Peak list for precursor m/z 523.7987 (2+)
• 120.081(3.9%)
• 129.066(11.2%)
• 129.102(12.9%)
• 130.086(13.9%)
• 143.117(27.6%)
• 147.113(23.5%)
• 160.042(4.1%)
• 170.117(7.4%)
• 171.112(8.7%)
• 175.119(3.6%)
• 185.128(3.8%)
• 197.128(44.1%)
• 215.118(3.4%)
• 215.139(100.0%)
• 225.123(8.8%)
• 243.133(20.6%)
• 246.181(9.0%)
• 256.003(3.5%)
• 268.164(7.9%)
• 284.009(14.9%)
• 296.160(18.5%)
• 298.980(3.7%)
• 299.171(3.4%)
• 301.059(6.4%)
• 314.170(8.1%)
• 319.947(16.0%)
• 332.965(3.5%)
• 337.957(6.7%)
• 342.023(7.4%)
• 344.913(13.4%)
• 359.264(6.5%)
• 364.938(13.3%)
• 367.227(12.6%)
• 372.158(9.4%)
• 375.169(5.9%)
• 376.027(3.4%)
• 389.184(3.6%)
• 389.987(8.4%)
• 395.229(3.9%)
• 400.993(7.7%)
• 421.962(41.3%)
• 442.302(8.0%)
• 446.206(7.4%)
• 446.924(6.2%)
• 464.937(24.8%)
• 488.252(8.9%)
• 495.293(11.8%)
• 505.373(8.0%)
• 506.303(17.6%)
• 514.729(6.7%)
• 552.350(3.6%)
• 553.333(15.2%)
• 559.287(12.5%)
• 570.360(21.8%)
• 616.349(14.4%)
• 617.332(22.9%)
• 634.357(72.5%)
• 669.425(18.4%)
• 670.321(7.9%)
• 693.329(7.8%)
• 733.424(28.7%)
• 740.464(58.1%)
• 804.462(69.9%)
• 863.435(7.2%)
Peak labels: y1 +K at 147.11, y2 +V at 246.18, y3 +L at 359.26, y4 +M[Oxidation] at 506.30, y5 +Q at 634.36, y6 +V at 733.42, y7 +A at 804.46, b2 +EI at 243.13, b3 +A at 314.17, y1-H2O at 129.10, y1-NH3 at 130.09, y4-CH4SO at 442.30, y5-CH4SO at 570.36, y5-NH3 at 617.33, y6-CH4SO at 669.43, y7-CH4SO at 740.46, b2-H2O at 225.12, b3-H2O at 296.16, b4-H2O at 395.23, b6-H2O at 670.32, a2 at 215.14, int(AV-CO) at 143.12, int(AV) at 171.11, int(IA) at 185.13, int(AVQ) at 299.17, int(VQM[Oxidation]) at 375.17, int(QM[Oxidation]L) at 389.18, int(AVQM[Oxidation]) at 446.21, int(VQM[Oxidation]L) at 488.25
Peptide call: EIAVQM[Oxidation]LVK
Probability: 99%
Mods: oxidation on M6
Calculated monoisotopic mass: 1045.5842 Da
Mass error: -1.3 ppm
Explained intensity: 62%
Species: Homo sapiens
Observed mass: 1045.583 Da

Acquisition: Organism: Homo sapiens. The proteins were cleaved with trypsin. Fragmentation technique: HCD.